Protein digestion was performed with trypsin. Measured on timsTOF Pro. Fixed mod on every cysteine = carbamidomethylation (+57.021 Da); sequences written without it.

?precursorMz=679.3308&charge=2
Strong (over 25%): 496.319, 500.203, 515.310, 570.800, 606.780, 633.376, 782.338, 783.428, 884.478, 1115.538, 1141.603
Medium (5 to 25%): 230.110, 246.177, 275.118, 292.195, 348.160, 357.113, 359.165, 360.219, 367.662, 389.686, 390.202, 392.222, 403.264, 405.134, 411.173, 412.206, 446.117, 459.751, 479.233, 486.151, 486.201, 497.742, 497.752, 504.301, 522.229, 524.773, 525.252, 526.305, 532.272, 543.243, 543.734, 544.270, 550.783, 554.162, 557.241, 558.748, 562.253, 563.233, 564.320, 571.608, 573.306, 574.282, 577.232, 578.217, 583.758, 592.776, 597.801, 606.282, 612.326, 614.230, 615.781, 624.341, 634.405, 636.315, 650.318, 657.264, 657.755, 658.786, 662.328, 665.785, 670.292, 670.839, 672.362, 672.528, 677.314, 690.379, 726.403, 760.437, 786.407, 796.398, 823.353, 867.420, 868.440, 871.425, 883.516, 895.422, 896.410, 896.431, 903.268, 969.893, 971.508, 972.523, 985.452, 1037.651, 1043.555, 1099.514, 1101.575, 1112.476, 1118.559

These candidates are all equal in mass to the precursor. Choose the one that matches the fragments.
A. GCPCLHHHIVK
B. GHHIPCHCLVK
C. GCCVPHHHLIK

The answer is A, GCPCLHHHIVK. Looking at matched b and y ions, we get 9 for A, 4 for B and 2 for C.

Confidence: firm, 99%
Identified fragments:
mz,ion
570.80,y9(2+)
633.38,y5
500.20,b8(2+)
496.32,y4
782.34,int(PCLHHH)
1112.48,b9
606.28,b10(2+)
1043.56,y8
246.18,y2
883.52,y7
411.17,int(CLH)